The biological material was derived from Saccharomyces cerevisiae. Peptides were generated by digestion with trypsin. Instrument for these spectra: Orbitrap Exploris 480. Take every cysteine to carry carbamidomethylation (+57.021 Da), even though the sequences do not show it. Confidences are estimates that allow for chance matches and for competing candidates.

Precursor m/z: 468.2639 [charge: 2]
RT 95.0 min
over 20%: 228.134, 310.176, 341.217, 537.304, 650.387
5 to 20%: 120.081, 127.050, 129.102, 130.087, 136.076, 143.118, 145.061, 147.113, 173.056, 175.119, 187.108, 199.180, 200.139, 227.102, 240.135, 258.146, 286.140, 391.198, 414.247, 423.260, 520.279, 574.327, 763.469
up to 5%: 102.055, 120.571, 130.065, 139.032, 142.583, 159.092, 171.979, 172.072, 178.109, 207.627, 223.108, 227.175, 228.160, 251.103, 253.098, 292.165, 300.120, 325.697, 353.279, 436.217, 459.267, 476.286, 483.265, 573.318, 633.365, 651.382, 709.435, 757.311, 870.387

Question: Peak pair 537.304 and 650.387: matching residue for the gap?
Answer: With a residue mass of 113.084, leucine or isoleucine (L/I) matches the gap of 113.083.

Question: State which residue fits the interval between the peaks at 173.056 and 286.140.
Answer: Gap 113.084: leucine or isoleucine (L/I), residue mass 113.084.

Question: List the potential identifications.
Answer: DGIINLYK, probability 99%

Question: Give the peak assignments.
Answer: 650.387 -> y5, 537.304 -> y4, 310.176 -> y2, 228.134 -> int IN, 341.217 -> int IIN, 147.113 -> y1, 129.102 -> y1-H2O, 423.260 -> y3, 145.061 -> a2, 136.076 -> Imm-Y, 286.140 -> b3, 173.056 -> b2, 258.146 -> a3, 520.279 -> y4-NH3, 763.469 -> y6, 130.087 -> y1-NH3, 200.139 -> int IN-CO, 199.180 -> int II-CO, 391.198 -> int NLY, 292.165 -> y2-H2O, 633.365 -> y5-NH3, 227.175 -> int II, 325.697 -> y5^2+

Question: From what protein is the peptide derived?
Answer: Mitochondrial COX1 translation regulator PET309 (PET309, P32522), residues 614 to 621.

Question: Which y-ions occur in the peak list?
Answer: y1, y2, y3, y4, y5 and y6.